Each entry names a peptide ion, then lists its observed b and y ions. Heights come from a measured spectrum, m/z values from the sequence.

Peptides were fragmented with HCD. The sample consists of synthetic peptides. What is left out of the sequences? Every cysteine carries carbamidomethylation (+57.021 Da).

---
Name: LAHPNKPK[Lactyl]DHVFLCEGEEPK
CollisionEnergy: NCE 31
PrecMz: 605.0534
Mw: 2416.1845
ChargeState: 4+
data:
  147.11: 999  # y1
  185.13: 60  # b2
  210.12: 111  # b4^2+
  221.13: 8  # b6^3+
  244.17: 740  # y2
  267.15: 181  # b5^2+
  322.19: 741  # b3
  373.21: 94  # y3
  379.72: 12  # b7^2+
  404.22: 153  # b10^3+
  437.24: 274  # b11^3+
  486.26: 153  # b12^3+
  502.25: 51  # y4
  523.96: 38  # b13^3+
  533.28: 35  # b5
  537.29: 44  # b9^2+
  559.27: 365  # y5
  586.28: 9  # y14^3+
  655.35: 383  # b11^2+
  672.82: 52  # y11^2+
  682.34: 32  # b17^3+
  688.31: 266  # y6
  725.35: 18  # b18^3+
  728.89: 258  # b12^2+
  785.43: 162  # b13^2+
  848.35: 11  # y7
  942.96: 40  # y15^2+

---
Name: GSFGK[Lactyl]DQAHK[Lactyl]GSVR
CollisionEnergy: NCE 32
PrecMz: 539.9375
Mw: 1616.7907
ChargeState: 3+
data:
  145.06: 194  # b2
  175.12: 580  # y1
  274.19: 183  # y2
  349.15: 87  # b4
  378.21: 67  # y6^2+
  396.68: 93  # b7^2+
  413.73: 64  # y7^2+
  418.24: 455  # y4
  535.27: 262  # y9^2+
  618.36: 114  # y5
  635.33: 198  # y10^2+
  663.84: 999  # y11^2+
  737.38: 497  # y12^2+
  755.42: 322  # y6
  826.45: 35  # y7
  954.51: 160  # y8
  1069.54: 270  # y9
  1200.56: 25  # b10

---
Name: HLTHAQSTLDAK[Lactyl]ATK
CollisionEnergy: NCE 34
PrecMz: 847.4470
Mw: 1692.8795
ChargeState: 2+
data:
  147.11: 158  # y1
  248.16: 402  # y2
  251.15: 999  # b2
  319.20: 389  # y3
  352.20: 225  # b3
  489.26: 133  # b4
  519.31: 243  # y4
  552.78: 181  # b10^2+
  560.29: 210  # b5
  588.29: 70  # b11^2+
  590.35: 410  # y5
  671.85: 171  # y12^2+
  688.35: 310  # b12^2+
  688.35: 310  # b6
  705.38: 153  # y6
  722.38: 235  # y13^2+
  775.38: 53  # b7
  778.92: 79  # y14^2+
  818.46: 87  # y7
  876.43: 63  # b8
  919.51: 113  # y8
  989.52: 76  # b9
  1006.54: 320  # y9
  1104.54: 293  # b10
  1134.60: 253  # y10
  1175.58: 413  # b11
  1205.64: 496  # y11
  1342.70: 355  # y12
  1375.70: 165  # b12
  1443.74: 480  # y13
  1446.73: 69  # b13
  1556.83: 59  # y14

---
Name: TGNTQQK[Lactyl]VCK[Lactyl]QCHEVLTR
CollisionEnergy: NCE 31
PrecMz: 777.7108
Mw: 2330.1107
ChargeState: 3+
data:
  159.08: 129  # b2
  175.12: 999  # y1
  273.12: 177  # b3
  276.17: 112  # y2
  374.17: 88  # b4
  389.25: 202  # y3
  457.73: 64  # y7^2+
  488.32: 135  # y4
  502.23: 109  # b5
  545.25: 20  # b9^2+
  617.36: 109  # y5
  621.82: 58  # y9^2+
  630.28: 70  # b6
  751.37: 13  # y11^2+
  754.42: 115  # y6
  789.36: 10  # b12^2+
  929.47: 12  # b8
  1028.48: 192  # b16^2+
  1079.01: 24  # b17^2+
  1087.03: 27  # y16^2+

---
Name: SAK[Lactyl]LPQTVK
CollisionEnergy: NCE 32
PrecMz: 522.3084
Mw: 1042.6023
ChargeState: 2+
data:
  147.11: 146  # y1
  159.08: 187  # b2
  246.18: 23  # y2
  286.67: 2  # y5^2+
  347.23: 113  # y3
  359.19: 550  # b3
  472.28: 67  # b4
  475.29: 28  # y4
  478.79: 8  # y8^2+
  569.33: 7  # b5
  572.34: 999  # y5
  685.42: 411  # y6
  697.39: 14  # b6
  798.44: 11  # b7
  885.54: 184  # y7

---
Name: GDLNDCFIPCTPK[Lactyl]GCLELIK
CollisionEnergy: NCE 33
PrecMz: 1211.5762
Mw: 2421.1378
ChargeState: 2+
data:
  147.11: 390  # y1
  260.20: 500  # y2
  286.14: 749  # b3
  373.28: 447  # y3
  400.18: 353  # b4
  502.32: 396  # y4
  515.21: 999  # b5
  615.41: 616  # y5
  832.46: 677  # y7

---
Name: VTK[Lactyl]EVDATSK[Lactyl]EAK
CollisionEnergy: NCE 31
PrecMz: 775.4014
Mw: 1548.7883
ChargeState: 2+
data:
  147.11: 132  # y1
  201.12: 293  # b2
  218.15: 212  # y2
  347.19: 175  # y3
  368.20: 8  # y6^2+
  401.24: 284  # b3
  461.23: 2  # y8^2+
  530.28: 551  # b4
  547.31: 97  # y4
  575.29: 17  # y10^2+
  629.35: 96  # b5
  634.34: 239  # y5
  666.83: 35  # b11^2+
  675.34: 127  # y11^2+
  725.87: 107  # y12^2+
  735.39: 361  # y6
  744.38: 36  # b6
  806.43: 428  # y7
  815.41: 1  # b7
  916.46: 17  # b8
  921.45: 999  # y8
  1020.52: 922  # y9
  1149.56: 783  # y10
  1203.61: 7  # b10
  1332.65: 16  # b11
  1349.68: 212  # y11
  1403.69: 3  # b12
  1450.73: 19  # y12

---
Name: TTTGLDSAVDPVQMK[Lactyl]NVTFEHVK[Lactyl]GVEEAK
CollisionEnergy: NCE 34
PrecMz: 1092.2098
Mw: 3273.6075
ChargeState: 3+
data:
  147.11: 839  # y1
  203.10: 437  # b2
  218.15: 537  # y2
  347.19: 459  # y3
  632.33: 999  # y6
  832.44: 682  # y7
  1039.51: 570  # b19^2+
  1068.57: 958  # y9
  1157.57: 909  # b12
  1157.59: 909  # y19^2+
  1197.61: 856  # y10
  1344.68: 548  # y11
  1445.73: 956  # y12
  1658.84: 765  # y14

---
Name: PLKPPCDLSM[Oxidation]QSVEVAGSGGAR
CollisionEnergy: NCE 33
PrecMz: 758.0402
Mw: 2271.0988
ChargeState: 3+
data:
  175.12: 393  # y1
  211.14: 330  # b2
  339.24: 290  # b3
  360.20: 80  # y4
  402.20: 89  # y9^2+
  447.23: 91  # y5
  504.25: 567  # y6
  575.29: 811  # y7
  674.36: 616  # y8
  803.40: 999  # y9
  902.47: 426  # y10
  989.50: 413  # y11
  1117.56: 201  # y12

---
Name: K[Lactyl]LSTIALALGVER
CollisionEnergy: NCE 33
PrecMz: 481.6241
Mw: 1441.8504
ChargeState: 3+
data:
  175.12: 239  # y1
  314.21: 85  # b2
  403.23: 96  # y3
  460.25: 999  # y4
  502.29: 49  # b4
  573.34: 503  # y5
  615.37: 67  # b5
  644.37: 413  # y6
  686.41: 159  # b6
  757.46: 138  # y7
  799.49: 44  # b7

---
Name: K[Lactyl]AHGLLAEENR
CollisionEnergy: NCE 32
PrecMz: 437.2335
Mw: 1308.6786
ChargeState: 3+
data:
  175.12: 207  # y1
  205.11: 22  # b3^2+
  233.62: 32  # b4^2+
  272.16: 19  # b2
  289.16: 352  # y2
  290.17: 163  # b5^2+
  309.65: 26  # y5^2+
  346.71: 122  # b6^2+
  366.19: 17  # y6^2+
  382.23: 5  # b7^2+
  409.22: 46  # b3
  418.20: 555  # y3
  446.75: 1  # b8^2+
  466.24: 273  # b4
  519.77: 21  # y9^2+
  547.25: 818  # y4
  579.32: 999  # b5
  618.28: 975  # y5
  692.41: 306  # b6
  731.37: 127  # y6
  763.45: 151  # b7
  892.49: 14  # b8
  901.47: 4  # y8

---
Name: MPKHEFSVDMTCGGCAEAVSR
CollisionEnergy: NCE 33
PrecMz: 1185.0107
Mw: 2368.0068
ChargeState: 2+
data:
  175.12: 657  # y1
  262.15: 534  # y2
  361.22: 266  # y3
  432.26: 960  # y4
  561.30: 227  # y5
  632.34: 213  # y6
  849.39: 241  # y8
  906.41: 750  # y9
  1066.44: 999  # y10
  1167.49: 680  # y11

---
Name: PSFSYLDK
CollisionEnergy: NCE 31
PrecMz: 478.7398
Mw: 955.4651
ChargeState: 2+
data:
  147.11: 687  # y1
  185.09: 450  # b2
  262.14: 414  # y2
  375.22: 245  # y3
  386.70: 13  # y6^2+
  419.19: 64  # b4
  538.29: 133  # y4
  582.26: 27  # b5
  625.32: 331  # y5
  772.39: 597  # y6
  810.37: 75  # b7
  859.42: 999  # y7